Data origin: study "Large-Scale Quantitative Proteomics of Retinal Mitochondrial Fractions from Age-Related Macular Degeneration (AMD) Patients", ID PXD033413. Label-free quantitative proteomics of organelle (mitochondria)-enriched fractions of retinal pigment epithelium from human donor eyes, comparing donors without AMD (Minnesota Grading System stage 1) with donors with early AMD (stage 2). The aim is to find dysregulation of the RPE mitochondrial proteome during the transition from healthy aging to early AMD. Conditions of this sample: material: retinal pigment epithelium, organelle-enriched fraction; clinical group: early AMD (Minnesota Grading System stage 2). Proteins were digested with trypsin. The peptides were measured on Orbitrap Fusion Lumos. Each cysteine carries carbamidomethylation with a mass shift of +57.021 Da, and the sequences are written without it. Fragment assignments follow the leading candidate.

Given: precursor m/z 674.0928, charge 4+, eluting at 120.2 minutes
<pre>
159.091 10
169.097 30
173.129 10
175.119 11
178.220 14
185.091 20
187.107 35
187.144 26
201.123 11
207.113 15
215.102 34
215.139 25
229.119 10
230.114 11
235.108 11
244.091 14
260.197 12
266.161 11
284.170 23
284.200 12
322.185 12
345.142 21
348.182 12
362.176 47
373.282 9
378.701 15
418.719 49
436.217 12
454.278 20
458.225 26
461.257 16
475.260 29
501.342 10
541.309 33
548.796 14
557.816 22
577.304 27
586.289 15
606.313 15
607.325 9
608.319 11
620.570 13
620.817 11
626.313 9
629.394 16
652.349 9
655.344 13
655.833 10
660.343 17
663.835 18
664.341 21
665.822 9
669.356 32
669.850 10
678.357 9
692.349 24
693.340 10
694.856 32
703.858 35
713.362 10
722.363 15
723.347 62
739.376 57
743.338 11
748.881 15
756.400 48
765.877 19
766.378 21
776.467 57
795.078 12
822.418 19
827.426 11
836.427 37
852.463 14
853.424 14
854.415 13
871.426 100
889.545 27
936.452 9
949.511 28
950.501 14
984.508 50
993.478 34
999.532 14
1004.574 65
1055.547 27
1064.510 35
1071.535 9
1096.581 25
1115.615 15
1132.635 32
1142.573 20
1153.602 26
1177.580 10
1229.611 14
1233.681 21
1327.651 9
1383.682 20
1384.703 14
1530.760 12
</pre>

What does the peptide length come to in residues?
It has 25 residues.

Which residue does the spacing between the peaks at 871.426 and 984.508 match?
The spacing comes out at 113.082. That corresponds to leucine or isoleucine (L/I), residue mass 113.084.

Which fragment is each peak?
{"187.107": "a2", "215.102": "b2", "266.161": "y2-H2O", "284.170": "y2", "378.701": "y7(2+)", "436.217": "y8(2+)", "454.278": "y4", "541.309": "y5", "586.289": "internal PPEVY", "606.313": "y12-H2O(2+)", "620.570": "y23(4+)", "620.817": "y23(4+) iso1", "652.349": "y6-NH3", "655.833": "b11(2+)", "663.835": "y13(2+)", "664.341": "y13(2+) iso1", "669.356": "y6", "692.349": "y14(2+)", "723.347": "internal PPEVYH", "739.376": "y7-NH3", "756.400": "y7", "765.877": "y15(2+)", "766.378": "y15(2+) iso1", "822.418": "y16(2+)", "853.424": "y8-H2O", "871.426": "y8", "984.508": "y9", "1055.547": "y10", "1142.573": "y11", "1229.611": "y12", "1383.682": "y14", "1530.760": "y15"}

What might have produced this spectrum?
VDPPEVYHLLFGPSSALDSQSGLHK
Probability correct: 0.99
Probably co-isolated: ITQDIFQQLLK [z=2] - b2 215.139, y2 260.197, y3 373.282, b4 458.225, y4 501.342, y5 629.394, y6 776.467, y7 889.545, y8 1004.574, y9 1132.635, y10 1233.681